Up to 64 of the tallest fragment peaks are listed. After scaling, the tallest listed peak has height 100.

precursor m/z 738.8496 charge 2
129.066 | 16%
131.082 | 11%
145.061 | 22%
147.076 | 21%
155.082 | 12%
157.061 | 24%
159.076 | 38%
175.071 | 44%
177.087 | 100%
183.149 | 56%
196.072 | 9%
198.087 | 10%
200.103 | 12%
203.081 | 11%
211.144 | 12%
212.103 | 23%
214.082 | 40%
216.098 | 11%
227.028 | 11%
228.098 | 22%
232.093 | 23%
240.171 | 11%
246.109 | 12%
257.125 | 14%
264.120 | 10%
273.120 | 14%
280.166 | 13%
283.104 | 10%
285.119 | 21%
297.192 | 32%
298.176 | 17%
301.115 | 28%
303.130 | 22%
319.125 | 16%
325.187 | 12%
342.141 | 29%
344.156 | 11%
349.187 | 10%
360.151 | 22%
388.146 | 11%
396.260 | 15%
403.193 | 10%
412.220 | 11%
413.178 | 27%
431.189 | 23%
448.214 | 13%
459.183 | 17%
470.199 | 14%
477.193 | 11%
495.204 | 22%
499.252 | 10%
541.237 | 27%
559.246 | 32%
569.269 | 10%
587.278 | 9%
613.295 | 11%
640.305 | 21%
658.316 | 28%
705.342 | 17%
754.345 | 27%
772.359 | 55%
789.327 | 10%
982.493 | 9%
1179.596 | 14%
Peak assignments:
m/z 177.087: y2 +SA
m/z 264.120: y3 +S
m/z 495.204: y6 +SSG
m/z 705.342: y8 +PI
m/z 159.076: b2 +AS
m/z 216.098: b3 +G
m/z 303.130: b4 +S
m/z 360.151: b5 +G
m/z 431.189: b6 +A
m/z 559.246: b7 +Q
m/z 658.316: b8 +V
m/z 772.359: b10 +GG
m/z 982.493: b12 +PI
m/z 246.109: y3-H2O
m/z 477.193: y6-H2O
m/z 198.087: b3-H2O
m/z 285.119: b4-H2O
m/z 342.141: b5-H2O
m/z 413.178: b6-H2O
m/z 541.237: b7-H2O
m/z 640.305: b8-H2O
m/z 754.345: b10-H2O
m/z 131.082: a2
m/z 403.193: a6
m/z 129.066: internal GA
m/z 145.061: internal SG
m/z 147.076: internal SS-CO
m/z 155.082: internal GP
m/z 157.061: internal SS-H2O
m/z 175.071: internal SS
m/z 183.149: internal PI-CO
m/z 200.103: internal AQ
m/z 211.144: internal PI
m/z 212.103: internal GGP
m/z 214.082: internal SGS-H2O
m/z 232.093: internal SGS
m/z 257.125: internal GAQ
m/z 273.120: internal GSGA
m/z 280.166: internal PIS-H2O
m/z 298.176: internal PIS
m/z 319.125: internal SSGS
m/z 325.187: internal GGPI
m/z 344.156: internal SGAQ
Call: ASGSGAQVGGPISSGSSA (very strong)
Theoretical neutral mass: 1475.6852 Da
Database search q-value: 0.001
Taxon: Homo sapiens

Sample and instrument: Sample organism: Homo sapiens. Sample conditions: material: lung tumor tissue; clinical group: non-small cell lung carcinoma; extract: MHC class I immunoprecipitation (W6/32), eluted peptides. Data were acquired on peptides that had not been treated with a protease. Mass spectrometer used: orbitrap.